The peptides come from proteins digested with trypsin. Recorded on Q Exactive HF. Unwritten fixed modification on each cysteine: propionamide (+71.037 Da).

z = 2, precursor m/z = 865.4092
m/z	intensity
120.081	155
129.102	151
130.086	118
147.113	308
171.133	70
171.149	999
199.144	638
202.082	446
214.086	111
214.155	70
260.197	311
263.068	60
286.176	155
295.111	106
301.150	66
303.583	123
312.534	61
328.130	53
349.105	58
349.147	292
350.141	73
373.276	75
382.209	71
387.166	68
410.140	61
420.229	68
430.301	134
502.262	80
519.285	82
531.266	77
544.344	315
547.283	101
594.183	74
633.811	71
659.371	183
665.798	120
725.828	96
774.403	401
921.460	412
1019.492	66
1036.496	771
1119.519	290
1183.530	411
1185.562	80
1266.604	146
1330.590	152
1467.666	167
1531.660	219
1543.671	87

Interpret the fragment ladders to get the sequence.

Neutral mass 1728.804 Da (precursor m/z 865.4092, 2+).

We read the y series from the C-terminus, starting from water plus a proton (19.018):
y1 147.113: +128.095 = K
y2 260.197: +113.084 = L/I
y3 373.276: +113.079 = L/I
y4 430.301: +57.025 = G
y5 544.344: +114.043 = N
y6 659.371: +115.027 = D
y7 774.403: +115.032 = D
y8 921.460: +147.057 = F
y9 1036.496: +115.036 = D
y10 1183.530: +147.034 = M(+15.99)
y11 1330.590: +147.060 = F
y13 1531.660: +201.070 = possibly N + S
The last y ion falls 198.15 short of MH+, which corresponds to a mass that would fit V + V

b ions read from the N-terminal end; the starting point is a proton (1.007):
b2 199.144: +198.137 = a mass that would fit V + V
b3 286.176: +87.032 = S
b5 547.283: +261.107 = possibly F + N

Across the two ladders, b 286.176 to the complement of y 1330.590: 114.05 = N

Putting the steps together: (198.137 Da)SNFM[+15.9949]DFDDNGLLK. This is not a full sequence. L stands for leucine or isoleucine, which have the same mass.

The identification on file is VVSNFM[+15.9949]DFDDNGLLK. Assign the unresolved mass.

- VV: calculated 198.137, observed 198.137
Peptide mass: 1728.803 Da (calculated).

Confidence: 99%
Assigned peaks: 120.08 = F immonium | 129.10 = y1-H2O | 130.09 = y1-NH3 | 147.11 = y1 | 171.15 = a2 | 199.14 = b2 | 202.08 = internal-SN | 260.20 = y2 | 263.07 = internal-M[+15.9949]D | 286.18 = b3 | 295.11 = internal-FM[+15.9949] | 301.15 = internal-VSN | 349.15 = internal-SNF | 373.28 = y3 | 382.21 = b4-H2O | 410.14 = internal-FM[+15.9949]D | 430.30 = y4 | 544.34 = y5 | 547.28 = b5 | 659.37 = y6 | 665.80 = y11 2+ | 774.40 = y7 | 921.46 = y8 | 1036.50 = y9 | 1183.53 = y10 | 1266.60 = y11-CH4SO | 1330.59 = y11 | 1467.67 = y13-CH4SO | 1531.66 = y13